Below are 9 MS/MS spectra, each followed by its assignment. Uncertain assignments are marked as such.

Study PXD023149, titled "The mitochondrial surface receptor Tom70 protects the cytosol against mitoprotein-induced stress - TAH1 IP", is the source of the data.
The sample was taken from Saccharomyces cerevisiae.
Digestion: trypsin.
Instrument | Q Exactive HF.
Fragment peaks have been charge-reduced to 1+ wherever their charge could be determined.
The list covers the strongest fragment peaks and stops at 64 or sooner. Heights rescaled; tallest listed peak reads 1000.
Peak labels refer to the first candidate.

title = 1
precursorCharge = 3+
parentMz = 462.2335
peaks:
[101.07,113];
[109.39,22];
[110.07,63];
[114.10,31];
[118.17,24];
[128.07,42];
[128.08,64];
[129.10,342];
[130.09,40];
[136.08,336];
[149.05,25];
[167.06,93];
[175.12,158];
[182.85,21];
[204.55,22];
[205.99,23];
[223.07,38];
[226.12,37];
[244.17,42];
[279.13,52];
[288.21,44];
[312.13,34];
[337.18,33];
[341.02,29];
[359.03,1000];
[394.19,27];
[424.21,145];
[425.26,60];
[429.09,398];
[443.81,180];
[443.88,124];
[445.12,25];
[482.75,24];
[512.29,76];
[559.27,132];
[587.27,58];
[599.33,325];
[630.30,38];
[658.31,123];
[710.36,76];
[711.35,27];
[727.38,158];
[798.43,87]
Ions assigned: 101.07 imm Q, 110.07 imm H, 136.08 imm Y, 175.12 y1, 288.21 y2, 312.13 SSH internal, 337.18 b2, 424.21 b3, 425.26 y3, 512.29 y4, 559.27 a4, 587.27 b4, 599.33 y5, 658.31 b5, 710.36 y6-NH3, 727.38 y6
Peptide call: (+43.01)-RHSYAQSSHIR
Assignment confidence: 0.85
Modifications: carbamylation on the N-terminus; Precursor mass error: +2.2 ppm; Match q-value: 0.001

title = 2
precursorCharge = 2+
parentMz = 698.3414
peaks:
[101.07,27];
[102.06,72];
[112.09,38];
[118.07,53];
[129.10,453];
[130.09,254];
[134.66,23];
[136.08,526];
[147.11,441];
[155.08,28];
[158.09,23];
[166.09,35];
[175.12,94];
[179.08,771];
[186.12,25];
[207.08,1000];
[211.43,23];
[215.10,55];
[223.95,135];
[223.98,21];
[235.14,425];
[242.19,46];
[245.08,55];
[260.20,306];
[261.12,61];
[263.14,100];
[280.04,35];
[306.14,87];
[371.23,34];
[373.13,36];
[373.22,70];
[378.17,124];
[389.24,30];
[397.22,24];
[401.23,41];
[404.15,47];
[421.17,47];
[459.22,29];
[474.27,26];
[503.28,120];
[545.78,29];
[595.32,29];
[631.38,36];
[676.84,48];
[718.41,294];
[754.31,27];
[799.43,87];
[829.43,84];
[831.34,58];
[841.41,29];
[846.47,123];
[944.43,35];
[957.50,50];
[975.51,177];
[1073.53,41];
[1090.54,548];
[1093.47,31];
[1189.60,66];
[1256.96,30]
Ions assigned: 101.07 imm Q, 102.06 imm E, 129.10 y1-H2O, 130.09 y1-NH3, 136.08 imm Y, 147.11 y1, 179.08 a1, 207.08 b1, 215.10 VD internal, 242.19 y2-H2O, 245.08 DE internal, 260.20 y2, 306.14 b2, 371.23 y3-H2O, 373.13 DEQ internal, 389.24 y3, 421.17 b3, 459.22 SKNE internal, 503.28 y4, 545.78 y9(2+), 595.32 y10(2+), 631.38 y5, 718.41 y6, 829.43 y7-NH3, 846.47 y7, 957.50 y8-H2O, 975.51 y8, 1073.53 y9-NH3, 1090.54 y9, 1189.60 y10
Peptide call: (+43.01)-YVDEQSKNELK
Assignment confidence: 0.85
Modifications: carbamylation on the N-terminus; Precursor mass error: +0.3 ppm; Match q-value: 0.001; Source protein: Small ribosomal subunit protein uS9A (RPS16A, P0CX51)

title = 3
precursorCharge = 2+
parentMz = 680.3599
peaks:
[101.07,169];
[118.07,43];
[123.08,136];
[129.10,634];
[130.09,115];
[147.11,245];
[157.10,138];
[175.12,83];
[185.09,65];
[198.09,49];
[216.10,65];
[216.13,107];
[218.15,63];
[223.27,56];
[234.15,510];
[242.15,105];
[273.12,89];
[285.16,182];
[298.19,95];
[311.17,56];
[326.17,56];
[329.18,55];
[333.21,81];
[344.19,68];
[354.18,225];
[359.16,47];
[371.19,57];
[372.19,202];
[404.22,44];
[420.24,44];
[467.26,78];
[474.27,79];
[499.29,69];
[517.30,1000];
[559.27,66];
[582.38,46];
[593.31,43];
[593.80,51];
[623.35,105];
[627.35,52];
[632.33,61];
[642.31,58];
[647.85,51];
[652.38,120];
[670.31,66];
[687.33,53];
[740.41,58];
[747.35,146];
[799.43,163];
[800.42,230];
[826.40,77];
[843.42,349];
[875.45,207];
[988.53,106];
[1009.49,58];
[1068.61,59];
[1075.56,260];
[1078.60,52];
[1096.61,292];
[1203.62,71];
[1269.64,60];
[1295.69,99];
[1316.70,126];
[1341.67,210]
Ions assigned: 129.10 a1, 130.09 y1-NH3, 147.11 y1, 157.10 b1, 198.09 AGS-H2O internal, 216.10 AGS internal, 285.16 b3, 344.19 a4, 354.18 b4-H2O, 372.19 b4, 593.31 y10-H2O(2+), 593.80 y10-NH3(2+), 740.41 y5, 988.53 y7, 1075.56 y8, 1203.62 y10
Peptide call: (+43.01)-LAGSFTFLFWK
Assignment confidence: 0.90
Modifications: carbamylation on the N-terminus; Precursor mass error: +2.2 ppm; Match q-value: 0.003; Source protein: External NADH-ubiquinone oxidoreductase 1, mitochondrial (NDE1, P40215)

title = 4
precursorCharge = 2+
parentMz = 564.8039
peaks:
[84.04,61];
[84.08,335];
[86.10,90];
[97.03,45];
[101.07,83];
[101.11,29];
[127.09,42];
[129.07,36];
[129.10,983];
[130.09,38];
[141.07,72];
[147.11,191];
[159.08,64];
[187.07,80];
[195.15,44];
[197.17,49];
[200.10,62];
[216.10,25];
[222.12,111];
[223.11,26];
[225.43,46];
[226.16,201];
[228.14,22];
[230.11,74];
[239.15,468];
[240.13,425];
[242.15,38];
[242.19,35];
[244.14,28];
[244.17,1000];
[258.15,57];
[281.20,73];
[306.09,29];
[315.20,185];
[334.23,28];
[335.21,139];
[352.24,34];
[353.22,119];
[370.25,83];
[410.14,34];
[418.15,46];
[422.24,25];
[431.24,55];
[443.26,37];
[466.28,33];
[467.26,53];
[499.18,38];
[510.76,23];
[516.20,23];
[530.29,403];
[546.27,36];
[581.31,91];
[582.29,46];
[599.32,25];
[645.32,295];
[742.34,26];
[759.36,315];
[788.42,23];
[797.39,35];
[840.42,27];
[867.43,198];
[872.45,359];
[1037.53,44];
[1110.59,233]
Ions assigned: 84.04 imm Q-NH3, 84.08 imm K-NH3, 86.10 imm L/I, 101.07 a1, 101.11 imm K, 129.10 y1-H2O, 130.09 y1-NH3, 147.11 y1, 200.10 QA internal, 216.10 SQ internal, 226.16 y2-H2O, 228.14 LN internal, 239.15 b2-H2O, 240.13 b2-NH3, 242.19 KL internal, 244.17 y2, 315.20 y3, 352.24 b3-H2O, 353.22 b3-NH3, 370.25 b3, 443.26 y4, 466.28 b4-H2O, 467.26 b4-NH3, 530.29 y5, 581.31 b5-H2O, 582.29 b5-NH3, 599.32 b5, 645.32 y6, 742.34 y7-NH3, 759.36 y7, 867.43 b8-H2O, 872.45 y8
Peptide call: QKLNDSQAPK
Assignment confidence: 0.99
Modifications: none; Precursor mass error: -0.2 ppm; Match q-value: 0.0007; Source protein: Immunoglobulin G-binding protein A (spa, P38507)

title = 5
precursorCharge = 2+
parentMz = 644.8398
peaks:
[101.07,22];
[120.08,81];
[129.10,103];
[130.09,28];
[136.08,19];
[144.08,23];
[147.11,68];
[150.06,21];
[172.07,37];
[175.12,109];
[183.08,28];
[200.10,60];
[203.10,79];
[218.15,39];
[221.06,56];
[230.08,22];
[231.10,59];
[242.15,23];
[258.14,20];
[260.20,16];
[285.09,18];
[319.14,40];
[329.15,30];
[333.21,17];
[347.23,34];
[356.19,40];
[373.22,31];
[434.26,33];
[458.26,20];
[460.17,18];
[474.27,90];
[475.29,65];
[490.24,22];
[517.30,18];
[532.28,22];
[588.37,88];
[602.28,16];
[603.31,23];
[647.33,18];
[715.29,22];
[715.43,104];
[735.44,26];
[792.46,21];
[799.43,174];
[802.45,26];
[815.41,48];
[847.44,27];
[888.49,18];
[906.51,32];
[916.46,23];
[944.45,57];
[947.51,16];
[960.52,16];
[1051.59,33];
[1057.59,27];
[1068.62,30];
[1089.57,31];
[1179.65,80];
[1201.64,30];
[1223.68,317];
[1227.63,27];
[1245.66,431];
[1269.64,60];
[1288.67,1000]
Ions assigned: 129.10 y1-H2O, 130.09 y1-NH3, 147.11 y1, 203.10 a2, 231.10 b2, 333.21 y3, 434.26 y4, 460.17 b4, 715.43 y7, 1057.59 y10
Peptide call: TEDNIAPITSVK via the M+1 peak
Assignment confidence: 0.70
Next best: AQELTVEEIEK (prob. 0.10)

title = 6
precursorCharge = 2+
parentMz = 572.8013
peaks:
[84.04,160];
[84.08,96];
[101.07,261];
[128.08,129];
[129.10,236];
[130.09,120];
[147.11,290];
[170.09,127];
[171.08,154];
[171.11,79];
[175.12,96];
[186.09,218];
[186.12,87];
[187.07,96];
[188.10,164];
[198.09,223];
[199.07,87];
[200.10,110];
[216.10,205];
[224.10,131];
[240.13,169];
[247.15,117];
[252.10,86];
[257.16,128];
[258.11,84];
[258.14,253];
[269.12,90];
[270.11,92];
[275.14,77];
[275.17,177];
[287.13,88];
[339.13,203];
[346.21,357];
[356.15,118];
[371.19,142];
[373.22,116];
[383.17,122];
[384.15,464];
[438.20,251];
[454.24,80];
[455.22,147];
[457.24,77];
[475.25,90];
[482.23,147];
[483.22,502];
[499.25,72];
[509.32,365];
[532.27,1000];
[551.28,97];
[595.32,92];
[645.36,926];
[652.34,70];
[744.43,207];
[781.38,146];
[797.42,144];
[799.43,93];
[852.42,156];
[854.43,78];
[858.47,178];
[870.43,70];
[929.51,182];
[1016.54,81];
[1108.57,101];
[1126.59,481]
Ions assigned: 84.04 imm E-H2O, 84.08 imm K-NH3, 101.07 a1, 129.10 y1-H2O, 130.09 y1-NH3, 147.11 y1, 171.11 LG internal, 186.09 AN internal, 187.07 GE internal, 188.10 a2, 198.09 b2-H2O, 199.07 b2-NH3, 200.10 AQ internal, 216.10 b2, 257.16 y2-H2O, 258.11 GEA internal, 258.14 y2-NH3, 269.12 b3-H2O, 270.11 b3-NH3, 275.17 y2, 287.13 b3, 346.21 y3, 371.19 LGEA internal, 383.17 b4-H2O, 384.15 b4-NH3, 457.24 y4-H2O, 475.25 y4, 482.23 b5-H2O, 483.22 b5-NH3, 532.27 y5, 595.32 b6-H2O, 645.36 y6, 652.34 b7-H2O, 744.43 y7, 781.38 b8-H2O, 852.42 b9-H2O, 858.47 y8, 870.43 b9, 929.51 y9, 1016.54 y10
Peptide call: QSANVLGEAQK
Assignment confidence: 0.99
Modifications: none; Precursor mass error: -0.3 ppm; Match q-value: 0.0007; Source protein: Immunoglobulin G-binding protein A (spa, P38507)

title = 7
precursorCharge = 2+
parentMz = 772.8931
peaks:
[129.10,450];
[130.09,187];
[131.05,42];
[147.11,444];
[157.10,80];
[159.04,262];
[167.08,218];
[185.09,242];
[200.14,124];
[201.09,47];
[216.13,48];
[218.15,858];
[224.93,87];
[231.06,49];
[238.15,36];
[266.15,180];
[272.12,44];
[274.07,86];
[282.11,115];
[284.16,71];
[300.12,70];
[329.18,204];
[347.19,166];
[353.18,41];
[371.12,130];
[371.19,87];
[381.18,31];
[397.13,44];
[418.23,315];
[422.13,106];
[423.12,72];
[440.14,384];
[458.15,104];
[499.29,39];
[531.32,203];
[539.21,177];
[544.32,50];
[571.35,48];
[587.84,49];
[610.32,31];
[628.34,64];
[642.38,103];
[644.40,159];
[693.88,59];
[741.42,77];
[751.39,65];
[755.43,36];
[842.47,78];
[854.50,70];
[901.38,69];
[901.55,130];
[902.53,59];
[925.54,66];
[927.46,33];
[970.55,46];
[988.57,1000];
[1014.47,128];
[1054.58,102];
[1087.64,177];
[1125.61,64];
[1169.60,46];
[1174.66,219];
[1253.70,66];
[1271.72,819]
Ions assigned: 129.10 y1-H2O, 130.09 y1-NH3, 131.05 a1, 147.11 y1, 157.10 PS-CO internal, 159.04 b1, 167.08 PS-H2O internal, 185.09 PS internal, 200.14 y2-H2O, 201.09 AE internal, 216.13 SK internal, 218.15 y2, 266.15 PSV-H2O internal, 272.12 AEA internal, 274.07 b2, 282.11 DPS-H2O internal, 284.16 PSV internal, 300.12 DPS internal, 329.18 y3-H2O, 347.19 y3, 371.12 b3, 371.19 PSVS internal, 418.23 y4, 440.14 b4-H2O, 458.15 b4, 499.29 PSVSK internal, 531.32 y5, 539.21 b5-H2O, 544.32 y10(2+), 587.84 y11(2+), 644.40 y6, 693.88 y13(2+), 755.43 y7-H2O, 970.55 y9-H2O, 988.57 y9, 1014.47 b9, 1087.64 y10, 1174.66 y11, 1253.70 y12-H2O, 1271.72 y12
Peptide call: (+43.01)-DDPSVSKEILAEAK
Assignment confidence: 0.90
Modifications: carbamylation on the N-terminus; Precursor mass error: -0.9 ppm; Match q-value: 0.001; Source protein: Immunoglobulin G-binding protein A (spa, P38507)

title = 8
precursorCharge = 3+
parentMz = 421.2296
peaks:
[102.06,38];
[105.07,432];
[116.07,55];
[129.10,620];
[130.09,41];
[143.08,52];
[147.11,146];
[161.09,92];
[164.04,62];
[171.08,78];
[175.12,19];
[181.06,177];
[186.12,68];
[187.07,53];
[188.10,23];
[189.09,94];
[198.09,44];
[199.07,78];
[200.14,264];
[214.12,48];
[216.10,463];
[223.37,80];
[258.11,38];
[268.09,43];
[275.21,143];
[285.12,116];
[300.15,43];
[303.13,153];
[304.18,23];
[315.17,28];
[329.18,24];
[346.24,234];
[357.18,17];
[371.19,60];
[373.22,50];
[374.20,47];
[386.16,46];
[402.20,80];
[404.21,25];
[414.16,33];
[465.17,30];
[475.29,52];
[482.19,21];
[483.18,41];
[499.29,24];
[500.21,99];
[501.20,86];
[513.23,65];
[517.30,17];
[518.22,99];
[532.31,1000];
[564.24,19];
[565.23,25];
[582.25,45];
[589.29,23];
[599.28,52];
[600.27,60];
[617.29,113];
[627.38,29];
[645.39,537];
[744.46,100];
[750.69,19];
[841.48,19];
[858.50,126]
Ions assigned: 102.06 imm E, 129.10 y1-H2O, 130.09 y1-NH3, 147.11 y1, 161.09 ST-CO internal, 171.08 ST-H2O internal, 186.12 NV-CO internal, 187.07 GE internal, 188.10 a2, 189.09 ST internal, 198.09 b2-H2O, 199.07 b2-NH3, 200.14 AK internal, 214.12 NV internal, 216.10 b2, 258.11 GEA internal, 275.21 y2, 285.12 b3-H2O, 300.15 LGE internal, 303.13 b3, 329.18 EAK internal, 346.24 y3, 371.19 LGEA internal, 386.16 b4-H2O, 402.20 STNV internal, 475.29 y4, 500.21 b5-H2O, 501.20 b5-NH3, 518.22 b5, 532.31 y5, 589.29 a6, 599.28 b6-H2O, 600.27 b6-NH3, 617.29 b6, 627.38 y6-H2O, 645.39 y6, 744.46 y7, 841.48 y8-NH3, 858.50 y8
Peptide call: SQSTNVLGEAKK
Assignment confidence: 0.99
Modifications: none; Precursor mass error: -0.3 ppm; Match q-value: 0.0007; Source protein: Immunoglobulin G-binding protein A (spa, P38507)

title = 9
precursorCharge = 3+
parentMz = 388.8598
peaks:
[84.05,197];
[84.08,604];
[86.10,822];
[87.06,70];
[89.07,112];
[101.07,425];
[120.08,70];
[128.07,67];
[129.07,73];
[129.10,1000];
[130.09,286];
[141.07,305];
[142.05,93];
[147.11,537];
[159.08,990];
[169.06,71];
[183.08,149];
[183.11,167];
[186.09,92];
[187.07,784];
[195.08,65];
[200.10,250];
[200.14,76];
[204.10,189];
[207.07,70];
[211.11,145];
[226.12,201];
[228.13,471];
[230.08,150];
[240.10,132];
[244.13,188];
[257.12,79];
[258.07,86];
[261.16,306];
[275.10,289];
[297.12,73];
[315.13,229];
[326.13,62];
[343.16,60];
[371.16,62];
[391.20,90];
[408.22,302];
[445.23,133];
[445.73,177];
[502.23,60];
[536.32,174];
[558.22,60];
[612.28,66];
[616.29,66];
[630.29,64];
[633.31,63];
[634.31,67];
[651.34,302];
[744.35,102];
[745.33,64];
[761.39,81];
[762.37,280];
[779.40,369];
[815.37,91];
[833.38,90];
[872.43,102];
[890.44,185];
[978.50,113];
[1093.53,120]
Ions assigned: 84.05 imm Q-NH3, 84.08 imm K-NH3, 87.06 imm N, 101.07 imm Q, 120.08 imm F, 129.10 y1-H2O, 130.09 y1-NH3, 147.11 y1, 159.08 a2, 169.06 b2-H2O, 187.07 b2, 200.10 AQ internal, 240.10 b3-H2O, 244.13 y2-NH3, 257.12 QQ internal, 261.16 y2, 315.13 DAQ internal, 391.20 y3-NH3, 408.22 y3, 445.73 y7-NH3(2+), 536.32 y4, 651.34 y5, 762.37 y6-NH3, 779.40 y6, 890.44 y7-NH3, 978.50 y8, 1093.53 y9
Peptide call: ADAQQN(+0.98)KFNK
Assignment confidence: 0.99
Modifications: deamidation on N6; Precursor mass error: +0.4 ppm; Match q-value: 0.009; Source protein: Immunoglobulin G-binding protein A (spa, P38507)